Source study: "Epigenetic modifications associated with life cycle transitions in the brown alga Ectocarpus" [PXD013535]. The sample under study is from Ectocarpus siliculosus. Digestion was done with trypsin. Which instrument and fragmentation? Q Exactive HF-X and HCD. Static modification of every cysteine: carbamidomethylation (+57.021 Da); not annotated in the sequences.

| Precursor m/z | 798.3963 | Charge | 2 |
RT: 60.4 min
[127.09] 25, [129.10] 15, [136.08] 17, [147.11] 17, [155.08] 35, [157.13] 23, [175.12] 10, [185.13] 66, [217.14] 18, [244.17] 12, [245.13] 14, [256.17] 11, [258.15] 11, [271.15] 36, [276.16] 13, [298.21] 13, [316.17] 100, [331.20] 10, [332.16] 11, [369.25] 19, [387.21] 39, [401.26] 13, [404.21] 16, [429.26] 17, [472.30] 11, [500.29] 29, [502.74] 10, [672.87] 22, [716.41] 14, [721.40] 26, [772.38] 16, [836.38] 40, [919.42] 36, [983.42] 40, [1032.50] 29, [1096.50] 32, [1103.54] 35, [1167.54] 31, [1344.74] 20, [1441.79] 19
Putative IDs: {"LAMLAIM[Oxidation]GEM[Oxidation]VQEK": "near certain"}
Modified residues: oxidation on M7 and oxidation on M10 | Formula: C67H118N16O22S3 | Explained intensity: 67% | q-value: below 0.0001 | Organism: Ectocarpus siliculosus
Marked peaks:
| m/z | ion |
|---|---|
| 316.17 | b3+ |
| 185.13 | b2+ |
| 836.38 | y7+ |
| 983.42 | y8+ |
| 387.21 | int. AMLA |
| 919.42 | y8-CH4SO+ |
| 1103.54 | y10-CH4SO+ |
| 1096.50 | y9+ |
| 1167.54 | y10+ |
| 500.29 | b5+ |
| 1032.50 | y9-CH4SO+ |
| 157.13 | a2+ |
| 217.14 | int. ML-CO |
| 147.11 | y1+ |
| 404.21 | y3+ |
| 772.38 | y7-CH4SO+ |
| 129.10 | y1-H2O+ |
| 245.13 | int. ML |
| 298.21 | int. LAI |
| 276.16 | y2+ |
| 332.16 | int. AIM[Oxidation] |
| 472.30 | a5+ |
| 258.15 | y2-H2O+ |